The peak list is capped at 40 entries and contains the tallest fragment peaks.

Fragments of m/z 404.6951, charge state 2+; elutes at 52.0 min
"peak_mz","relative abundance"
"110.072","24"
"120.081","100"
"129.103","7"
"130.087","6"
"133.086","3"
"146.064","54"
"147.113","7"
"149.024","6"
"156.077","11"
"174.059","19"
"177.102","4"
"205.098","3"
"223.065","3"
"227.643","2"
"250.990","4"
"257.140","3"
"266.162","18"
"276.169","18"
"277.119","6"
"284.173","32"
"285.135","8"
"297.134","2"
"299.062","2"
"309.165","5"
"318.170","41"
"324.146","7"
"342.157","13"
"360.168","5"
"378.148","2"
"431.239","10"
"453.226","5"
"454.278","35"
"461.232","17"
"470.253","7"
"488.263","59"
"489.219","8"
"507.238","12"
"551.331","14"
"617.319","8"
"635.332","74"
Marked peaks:
147.11  y1
284.17  y2
431.24  y3
488.26  y4
635.33  y5
318.17  y5++
174.06  b1
378.15  b3
129.10  y1-H2O
130.09  y1-NH3
266.16  y2-H2O
470.25  y4-H2O
146.06  a1
177.10  FG-CO internal
205.10  FG internal
257.14  FH-CO internal
285.14  FH internal
342.16  GFH internal
110.07  imm(H)
120.08  imm(F)
Assignment: (ac)-MFGFHK
Certainty: almost certain, 99%
Alternatives: none found
Mods: acetylation on the N-terminus
Calculated mass: 807.3738 Da
Precursor mass error: +2.3 ppm
Cleavages seen: 5 of 5
From protein: SIN3-HDAC complex-associated factor (SINHCAF, Q9NP50)
Residues: 1-6
Protein's organism: Homo sapiens
Residues the ladder does not order: none

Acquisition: Origin (species): Homo sapiens. Proteolytic enzyme: trypsin. Note that fragmentation was by HCD.